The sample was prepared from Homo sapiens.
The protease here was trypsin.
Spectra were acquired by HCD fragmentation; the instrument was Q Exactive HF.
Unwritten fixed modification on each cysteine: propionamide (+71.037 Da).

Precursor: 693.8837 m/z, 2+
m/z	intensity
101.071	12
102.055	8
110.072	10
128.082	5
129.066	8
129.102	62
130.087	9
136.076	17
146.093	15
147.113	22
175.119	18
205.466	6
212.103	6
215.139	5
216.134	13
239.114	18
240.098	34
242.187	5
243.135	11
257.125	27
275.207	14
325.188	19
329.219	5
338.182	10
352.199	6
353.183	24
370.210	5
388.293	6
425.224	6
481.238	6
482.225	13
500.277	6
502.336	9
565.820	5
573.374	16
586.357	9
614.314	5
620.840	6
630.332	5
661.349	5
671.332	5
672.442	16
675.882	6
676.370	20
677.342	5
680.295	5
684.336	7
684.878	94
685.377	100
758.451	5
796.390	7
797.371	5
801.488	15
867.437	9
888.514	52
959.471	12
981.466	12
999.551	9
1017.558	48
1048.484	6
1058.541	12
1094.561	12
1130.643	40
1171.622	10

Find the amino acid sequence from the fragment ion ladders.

Neutral mass 1385.753 Da (precursor m/z 693.8837, 2+).

y ladder from the C-terminus, baseline water + proton = 19.018:
y1 147.113: +128.095 = K
y2 275.207: +128.094 = K
y3 388.293: +113.086 = L/I
y4 502.336: +114.043 = N
y5 573.374: +71.038 = A
y6 672.442: +99.068 = V
y7 801.488: +129.046 = E
y8 888.514: +87.026 = S
y9 1017.558: +129.044 = E
y10 1130.643: +113.085 = L/I
The whole peptide (MH+) lies 256.12 above the last y ion, matching maybe Q + Q

b series from the N-terminal end, starting value H+ (1.007):
b2 257.125: +256.118 = maybe Q + Q
b3 370.210: +113.085 = L/I

That gives [256.118]LESEVANLKK; these steps do not settle the rest. Mass does not tell L from I, so L stands for either.

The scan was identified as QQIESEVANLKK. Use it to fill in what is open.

QQ accounts for the 256.118 gap (calc. 256.117).
Calculated mass 1385.751 Da; observed 1385.753 Da.

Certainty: almost certain, 99%
Fragment assignments: {"101.071": "a1", "102.055": "imm(E)", "129.102": "y1-H2O", "130.087": "y1-NH3", "147.113": "y1", "215.139": "internal IE-CO", "239.114": "b2-H2O", "240.098": "b2-NH3", "242.187": "internal LK", "243.135": "internal IE", "257.125": "b2", "275.207": "y2", "352.199": "b3-H2O", "353.183": "b3-NH3", "370.210": "b3", "388.293": "y3", "481.238": "b4-H2O", "482.225": "b4-NH3", "500.277": "y9-H2O++", "502.336": "y4", "565.820": "y10++", "573.374": "y5", "672.442": "y6", "684.878": "prec-H2O++", "685.377": "prec-NH3++", "796.390": "b7-H2O", "797.371": "b7-NH3", "801.488": "y7", "888.514": "y8", "981.466": "b9-H2O", "999.551": "y9-H2O", "1017.558": "y9", "1094.561": "b10-H2O", "1130.643": "y10"}